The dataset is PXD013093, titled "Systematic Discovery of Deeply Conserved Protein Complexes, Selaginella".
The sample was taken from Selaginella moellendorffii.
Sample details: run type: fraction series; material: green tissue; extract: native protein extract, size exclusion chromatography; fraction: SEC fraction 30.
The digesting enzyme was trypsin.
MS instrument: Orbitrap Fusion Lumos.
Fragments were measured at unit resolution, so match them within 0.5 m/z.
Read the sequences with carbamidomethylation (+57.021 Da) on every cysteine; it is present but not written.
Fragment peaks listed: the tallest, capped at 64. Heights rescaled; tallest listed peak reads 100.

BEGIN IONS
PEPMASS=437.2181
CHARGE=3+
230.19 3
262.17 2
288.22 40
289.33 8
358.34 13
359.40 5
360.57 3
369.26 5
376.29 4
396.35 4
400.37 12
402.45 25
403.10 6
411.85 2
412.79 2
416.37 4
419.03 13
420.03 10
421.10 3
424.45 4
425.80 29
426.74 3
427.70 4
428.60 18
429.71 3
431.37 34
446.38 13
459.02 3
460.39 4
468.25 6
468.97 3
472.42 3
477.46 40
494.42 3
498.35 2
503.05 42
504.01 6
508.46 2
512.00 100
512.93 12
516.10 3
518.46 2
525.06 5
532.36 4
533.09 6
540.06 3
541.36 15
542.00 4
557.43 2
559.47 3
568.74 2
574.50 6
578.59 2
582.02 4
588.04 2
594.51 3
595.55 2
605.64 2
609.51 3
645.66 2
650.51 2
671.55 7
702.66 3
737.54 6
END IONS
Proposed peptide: FNNHHTVGDIR, probability 0.99
Modified residues: none
Chemical formula: C56H84N20O17
Monoisotopic mass: 1308.6323 Da
Precursor error: +0.1 ppm
Share of listed intensity explained: 36%
Bond coverage: 4 of 10
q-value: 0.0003
Neutral mass: 1308.632 Da
Residues whose order the peaks leave open: F1-N2, N3-V7, I10-R11
What each peak is:
262.17 b2
288.22 y2
403.10 y3
425.80 b7^2+
431.37 precursor-H2O^3+
512.00 b9^2+